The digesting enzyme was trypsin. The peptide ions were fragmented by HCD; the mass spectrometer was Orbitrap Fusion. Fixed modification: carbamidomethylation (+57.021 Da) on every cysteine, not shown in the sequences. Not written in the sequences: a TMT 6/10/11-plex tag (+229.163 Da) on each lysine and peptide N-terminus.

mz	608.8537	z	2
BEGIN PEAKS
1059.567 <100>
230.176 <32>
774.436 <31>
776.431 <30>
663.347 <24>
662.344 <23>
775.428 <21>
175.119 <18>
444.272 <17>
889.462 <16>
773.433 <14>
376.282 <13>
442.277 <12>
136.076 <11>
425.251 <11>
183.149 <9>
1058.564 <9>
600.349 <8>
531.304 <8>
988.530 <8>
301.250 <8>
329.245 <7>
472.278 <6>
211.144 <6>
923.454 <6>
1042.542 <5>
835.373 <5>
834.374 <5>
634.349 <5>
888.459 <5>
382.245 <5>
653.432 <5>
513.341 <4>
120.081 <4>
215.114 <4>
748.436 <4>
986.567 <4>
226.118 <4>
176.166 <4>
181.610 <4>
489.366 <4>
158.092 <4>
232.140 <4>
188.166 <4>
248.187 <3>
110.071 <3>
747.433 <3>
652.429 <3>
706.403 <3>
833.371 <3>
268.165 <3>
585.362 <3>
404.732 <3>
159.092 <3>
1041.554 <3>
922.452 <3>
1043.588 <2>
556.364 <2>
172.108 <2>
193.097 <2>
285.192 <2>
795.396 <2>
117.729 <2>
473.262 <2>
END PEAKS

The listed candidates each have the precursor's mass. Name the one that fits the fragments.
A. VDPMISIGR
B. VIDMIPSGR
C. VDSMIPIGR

Selected: C, VDSMIPIGR. How many b and y ions does each candidate match? 6 for A, 4 for B and 10 for C.

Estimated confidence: 0.99
Fragment ions: y1-NH3+ = 158.092, y1+ = 175.119, y2-NH3+ = 215.114, y2+ = 232.140, int(PIG) = 268.165, b1+ = 329.245, y4-NH3+ = 425.251, y4+ = 442.277, b2+ = 444.272, b3+ = 531.304, a4+ = 634.349, b4+ = 662.344, a5+ = 747.433, y7+ = 773.433, b5+ = 775.428, y8+ = 888.459